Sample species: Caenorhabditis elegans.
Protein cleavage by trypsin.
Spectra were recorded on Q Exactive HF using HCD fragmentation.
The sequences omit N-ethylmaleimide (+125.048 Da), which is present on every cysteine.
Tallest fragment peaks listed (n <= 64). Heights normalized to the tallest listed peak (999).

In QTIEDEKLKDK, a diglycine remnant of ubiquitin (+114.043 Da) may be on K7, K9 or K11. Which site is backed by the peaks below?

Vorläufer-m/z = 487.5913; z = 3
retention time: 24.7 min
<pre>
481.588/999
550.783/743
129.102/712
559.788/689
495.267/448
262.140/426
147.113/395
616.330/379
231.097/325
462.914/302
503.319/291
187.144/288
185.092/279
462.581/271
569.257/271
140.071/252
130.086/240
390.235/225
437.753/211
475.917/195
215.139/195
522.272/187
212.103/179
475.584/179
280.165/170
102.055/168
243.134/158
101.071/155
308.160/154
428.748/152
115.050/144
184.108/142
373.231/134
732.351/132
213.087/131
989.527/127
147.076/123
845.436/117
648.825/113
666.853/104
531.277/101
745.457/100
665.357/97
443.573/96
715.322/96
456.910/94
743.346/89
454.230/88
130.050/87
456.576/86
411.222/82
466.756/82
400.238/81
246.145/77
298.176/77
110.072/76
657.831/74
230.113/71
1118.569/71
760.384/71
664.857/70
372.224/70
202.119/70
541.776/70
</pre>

The site turns out to be K7: QTIEDEK(gg)LKDK. The ions y3 at 390.235 and y4 at 503.319 fit K7 and not K9. Judged by y1 at 147.113, y2 at 262.140 and y4 at 503.319, the fit is to K7 and not to K11.

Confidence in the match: 99%
Peak identities: 101.071 [a1] | 102.055 [imm(E)] | 129.102 [y1-H2O] | 130.086 [y1-NH3] | 147.113 [y1] | 187.144 [internal TI-CO] | 202.119 [a2] | 212.103 [b2-H2O] | 213.087 [b2-NH3] | 215.139 [internal TI] | 230.113 [b2] | 243.134 [internal IE] | 262.140 [y2] | 372.224 [y3-H2O] | 373.231 [y5++] | 390.235 [y3] | 411.222 [y9+++] | 428.748 [y6-H2O++] | 437.753 [y6++] | 454.230 [b4-H2O] | 481.588 [precursor-H2O+++] | 495.267 [y7++] | 503.319 [y4] | 550.783 [y8-H2O++] | 559.788 [y8++] | 569.257 [b5-H2O] | 616.330 [y9++] | 648.825 [b10-H2O++] | 657.831 [b10++] | 666.853 [y10++] | 745.457 [y5] | 989.527 [y7] | 1118.569 [y8]